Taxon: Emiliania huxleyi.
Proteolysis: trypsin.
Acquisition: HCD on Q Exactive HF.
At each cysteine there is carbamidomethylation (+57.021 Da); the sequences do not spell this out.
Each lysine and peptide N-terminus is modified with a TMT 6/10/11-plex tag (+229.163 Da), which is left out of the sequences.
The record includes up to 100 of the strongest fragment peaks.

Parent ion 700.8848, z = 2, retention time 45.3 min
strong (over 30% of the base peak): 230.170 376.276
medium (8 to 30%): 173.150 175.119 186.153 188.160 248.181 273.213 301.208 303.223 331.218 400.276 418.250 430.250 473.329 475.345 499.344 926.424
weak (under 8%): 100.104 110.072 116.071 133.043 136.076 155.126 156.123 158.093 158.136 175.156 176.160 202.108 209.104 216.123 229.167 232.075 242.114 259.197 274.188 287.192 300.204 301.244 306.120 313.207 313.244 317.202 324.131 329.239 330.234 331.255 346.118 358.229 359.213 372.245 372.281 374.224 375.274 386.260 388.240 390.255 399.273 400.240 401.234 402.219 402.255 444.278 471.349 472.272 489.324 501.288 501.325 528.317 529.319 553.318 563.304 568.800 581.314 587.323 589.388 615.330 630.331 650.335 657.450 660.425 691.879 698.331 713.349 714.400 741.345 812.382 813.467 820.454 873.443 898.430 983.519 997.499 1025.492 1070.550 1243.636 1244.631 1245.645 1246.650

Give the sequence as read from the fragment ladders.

Taking the precursor at m/z 700.8848 with its charge of 2+, we get a neutral mass of 1399.755 Da.

Beginning at water plus a proton (19.018), read the y ions from the C-terminus:
y1 376.276: +357.258 = K(+229.16)
y2 475.345: +99.069 = V
y3 589.388: +114.043 = N
y4 660.425: +71.037 = A
y5 820.454: +160.029 = C(+57.02)
y6 983.519: +163.065 = Y
y7 1070.550: +87.031 = S
From the end of the y ladder to the whole peptide (MH+): 330.21 = T with the terminal +229.16

Starting from a proton (1.007), the b series reads from the N-terminus:
b1 331.218: +330.211 = T with the terminal +229.16
b2 418.250: +87.032 = S
b3 581.314: +163.064 = Y
b4 741.345: +160.031 = C(+57.02)
b5 812.382: +71.037 = A
b6 926.424: +114.042 = N
b7 1025.492: +99.068 = V
MH+ minus water minus the last b ion: 357.26 = K(+229.16)

Sequence matched: TSYCANVK (theoretical mass 1399.754 Da).

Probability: 99%
Marked peaks: 230.170 (whole tag); 376.276 (y1); 331.218 (b1); 926.424 (b6); 418.250 (b2); 303.223 (a1); 475.345 (y2); 589.388 (y3); 581.314 (b3); 741.345 (b4); 553.318 (a3); 390.255 (a2); 660.425 (y4); 713.349 (a4); 402.219 (y5-NH3++); 820.454 (y5); 1070.550 (y7); 400.240 (b2-H2O); 812.382 (b5); 136.076 (immonium Y); 1025.492 (b7); 346.118 (int CAN); 691.879 (prec-H2O++); 997.499 (a7); 898.430 (a6); 133.043 (immonium C(cam)); 563.304 (b3-H2O); 983.519 (y6)